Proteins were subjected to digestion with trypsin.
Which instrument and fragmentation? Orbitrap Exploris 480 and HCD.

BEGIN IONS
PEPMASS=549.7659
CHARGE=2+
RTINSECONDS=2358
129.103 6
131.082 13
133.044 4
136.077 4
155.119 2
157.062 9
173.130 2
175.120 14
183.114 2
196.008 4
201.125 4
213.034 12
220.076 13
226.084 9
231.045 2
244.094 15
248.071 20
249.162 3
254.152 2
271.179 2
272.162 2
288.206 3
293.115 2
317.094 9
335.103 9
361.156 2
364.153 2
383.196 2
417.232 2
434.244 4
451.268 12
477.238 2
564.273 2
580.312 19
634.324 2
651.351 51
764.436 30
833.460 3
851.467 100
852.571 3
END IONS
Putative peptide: SC(cam)SLAEYIR [confident, 99%]
Elemental formula: C46H75N13O16S; Theoretical neutral mass: 1097.5175 Da; Matched intensity: 80%; Cleavages seen: 7 of 8; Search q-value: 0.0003; Observed mass: 1097.517 Da
Fragment annotation:
175.120 y1
288.206 y2
451.268 y3
580.312 y4
651.351 y5
764.436 y6
851.467 y7
248.071 b2
335.103 b3
271.179 y2-NH3
434.244 y3-NH3
634.324 y5-NH3
833.460 y7-H2O
417.232 y7-H2O(2+)
317.094 b3-H2O
220.076 a2
173.130 int SL-CO
183.114 int SL-H2O
201.125 int SL
254.152 int SLA-H2O
272.162 int SLA
293.115 int EY
361.156 int C(cam)SL
364.153 int AEY
477.238 int LAEY
133.044 Imm-C(cam)
136.077 Imm-Y